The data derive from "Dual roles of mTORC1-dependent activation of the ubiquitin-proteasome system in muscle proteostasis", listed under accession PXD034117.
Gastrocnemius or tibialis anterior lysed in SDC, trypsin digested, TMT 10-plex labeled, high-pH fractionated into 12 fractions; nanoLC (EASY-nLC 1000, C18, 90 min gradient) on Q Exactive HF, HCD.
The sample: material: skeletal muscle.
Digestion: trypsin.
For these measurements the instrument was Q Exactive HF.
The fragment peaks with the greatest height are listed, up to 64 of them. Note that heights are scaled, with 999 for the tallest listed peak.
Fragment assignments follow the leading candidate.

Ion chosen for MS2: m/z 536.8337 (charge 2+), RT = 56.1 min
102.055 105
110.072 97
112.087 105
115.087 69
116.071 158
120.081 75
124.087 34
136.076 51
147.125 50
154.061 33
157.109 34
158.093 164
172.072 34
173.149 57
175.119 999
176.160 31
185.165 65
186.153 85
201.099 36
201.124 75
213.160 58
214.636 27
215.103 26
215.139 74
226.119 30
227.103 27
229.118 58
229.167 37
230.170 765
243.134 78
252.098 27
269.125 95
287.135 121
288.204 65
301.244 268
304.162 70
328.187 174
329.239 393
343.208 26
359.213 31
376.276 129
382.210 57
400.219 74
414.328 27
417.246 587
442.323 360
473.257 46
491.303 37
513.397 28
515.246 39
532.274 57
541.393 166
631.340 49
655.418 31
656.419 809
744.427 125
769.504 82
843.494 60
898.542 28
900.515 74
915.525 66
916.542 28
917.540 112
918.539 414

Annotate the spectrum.
102.055 (imm. E), 112.087 (imm. R-NH3), 157.109 (y1-H2O), 158.093 (y1-NH3), 175.119 (y1), 185.165 (internal-LV-CO), 201.124 (internal-DL-CO), 213.160 (internal-LV), 215.103 (internal-VD), 215.139 (internal-LE-CO), 229.118 (internal-DL), 230.170 (whole tag), 243.134 (internal-LE), 287.135 (y2-NH3), 301.244 (a1), 304.162 (y2), 328.187 (internal-LVD), 329.239 (b1), 400.219 (y3-NH3), 414.328 (a2), 417.246 (y3), 442.323 (b2), 513.397 (a3), 515.246 (y4-NH3), 532.274 (y4), 541.393 (b3), 631.340 (y5), 656.419 (b4), 744.427 (y6), 769.504 (b5), 898.542 (b6)

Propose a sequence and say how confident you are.
#1 [+229.1629]-VLVDLER (very high)

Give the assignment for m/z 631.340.
m/z 631.340 is y5: the last 5 residues (VDLER), charge 1+.

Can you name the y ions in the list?
y1, y2, y3, y4, y5 and y6.

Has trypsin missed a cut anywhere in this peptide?
It has none.

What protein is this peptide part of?
Glycogen phosphorylase, muscle form (PYGM, P00489, Oryctolagus cuniculus), residues 353 to 359.